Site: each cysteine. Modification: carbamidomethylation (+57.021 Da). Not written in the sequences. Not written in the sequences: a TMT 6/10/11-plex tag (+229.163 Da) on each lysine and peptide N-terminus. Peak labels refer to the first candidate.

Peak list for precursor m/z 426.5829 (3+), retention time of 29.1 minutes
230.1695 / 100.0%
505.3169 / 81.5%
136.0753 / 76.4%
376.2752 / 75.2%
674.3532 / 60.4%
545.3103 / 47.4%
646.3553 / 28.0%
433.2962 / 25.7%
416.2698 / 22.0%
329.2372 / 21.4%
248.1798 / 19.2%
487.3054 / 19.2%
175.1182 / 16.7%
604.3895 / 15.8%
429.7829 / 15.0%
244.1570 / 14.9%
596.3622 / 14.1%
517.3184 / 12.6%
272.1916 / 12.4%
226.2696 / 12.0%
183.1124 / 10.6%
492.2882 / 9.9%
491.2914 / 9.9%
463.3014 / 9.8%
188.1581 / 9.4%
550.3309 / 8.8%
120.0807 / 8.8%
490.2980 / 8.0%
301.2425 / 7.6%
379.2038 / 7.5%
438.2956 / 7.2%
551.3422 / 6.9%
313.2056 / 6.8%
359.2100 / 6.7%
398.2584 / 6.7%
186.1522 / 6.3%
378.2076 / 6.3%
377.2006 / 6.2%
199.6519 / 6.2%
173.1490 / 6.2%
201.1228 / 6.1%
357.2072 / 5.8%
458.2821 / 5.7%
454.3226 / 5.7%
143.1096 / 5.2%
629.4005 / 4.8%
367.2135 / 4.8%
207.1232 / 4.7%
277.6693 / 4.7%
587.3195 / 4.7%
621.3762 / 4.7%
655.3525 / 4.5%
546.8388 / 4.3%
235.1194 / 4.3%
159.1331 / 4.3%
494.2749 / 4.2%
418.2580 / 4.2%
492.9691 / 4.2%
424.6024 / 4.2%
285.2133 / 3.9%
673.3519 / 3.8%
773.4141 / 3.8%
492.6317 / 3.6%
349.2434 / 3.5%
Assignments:
mz,ion
230.1695,tag ion
244.1570,y2-H2O++
301.2425,a1
329.2372,b1
367.2135,y4++
376.2752,y1
398.2584,b2-H2O
416.2698,b2
487.3054,y2-H2O
505.3169,y2
517.3184,a3
545.3103,b3
604.3895,y3
646.3553,a4
674.3532,b4
773.4141,b5
Shortlist:
- VSEEVEK (firm)
PTMs: only the fixed ones
Monoisotopic mass: 1276.7280 Da
Matched intensity: 55%
Bonds covered: 6 of 6
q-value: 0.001
Species: Homo sapiens
Stretches of unproven order: none

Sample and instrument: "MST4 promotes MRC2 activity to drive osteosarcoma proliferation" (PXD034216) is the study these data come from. The specimen is from Homo sapiens. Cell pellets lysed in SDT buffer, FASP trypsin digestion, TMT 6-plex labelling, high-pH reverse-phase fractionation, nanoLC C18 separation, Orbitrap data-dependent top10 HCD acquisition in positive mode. The sample: strain: SaOS-2; material: osteosarcoma cells; tmt mix: MST4 overexpression and empty vector control, three replicates each. Digestion was done with trypsin. Data were collected with HCD fragmentation on Orbitrap Fusion.